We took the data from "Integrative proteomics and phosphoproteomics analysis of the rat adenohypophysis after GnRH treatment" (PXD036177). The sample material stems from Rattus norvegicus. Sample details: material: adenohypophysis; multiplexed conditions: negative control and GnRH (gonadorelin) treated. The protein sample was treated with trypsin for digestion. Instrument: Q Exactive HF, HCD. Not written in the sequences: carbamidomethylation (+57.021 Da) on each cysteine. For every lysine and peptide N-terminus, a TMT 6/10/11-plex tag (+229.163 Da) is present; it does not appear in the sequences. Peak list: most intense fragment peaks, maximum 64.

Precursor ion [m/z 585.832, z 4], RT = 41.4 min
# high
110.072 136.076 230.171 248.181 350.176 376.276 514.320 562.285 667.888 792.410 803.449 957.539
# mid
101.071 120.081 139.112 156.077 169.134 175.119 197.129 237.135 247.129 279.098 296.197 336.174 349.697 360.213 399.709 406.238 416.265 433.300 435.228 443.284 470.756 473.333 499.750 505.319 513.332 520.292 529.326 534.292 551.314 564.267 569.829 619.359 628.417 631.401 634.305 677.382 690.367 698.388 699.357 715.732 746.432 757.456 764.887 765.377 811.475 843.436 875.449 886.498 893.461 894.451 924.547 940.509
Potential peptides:
* NVAYDTLPVVVHGN[Deamidated]GPTK [very strong]
Modified residues: deamidation on N14
Molecular formula: C100[13C]8H172N24[15N]2O31
Cleavages seen: 14 of 17
Neutral mass: 2339.299 Da
Assigned peaks:
- Imm-H, 110.072
- y1+, 376.276
- y11++, 667.888
- Imm-Y, 136.076
- intact tag, 230.171
- b3+, 514.320
- y6+, 803.449
- b5+, 792.410
- y4+, 631.401
- y7++, 470.756
- y7+, 940.509
- b6+, 893.461
- b6-H2O+, 875.449
- internal-PV, 197.129
- b4+, 677.382
- internal-PVV, 296.197
- b2+, 443.284
- y9++, 569.829
- internal-PV-CO, 169.134
- y8++, 520.292
- y10++, 619.359
- y5+, 746.432
- internal-YD, 279.098
- internal-VH, 237.135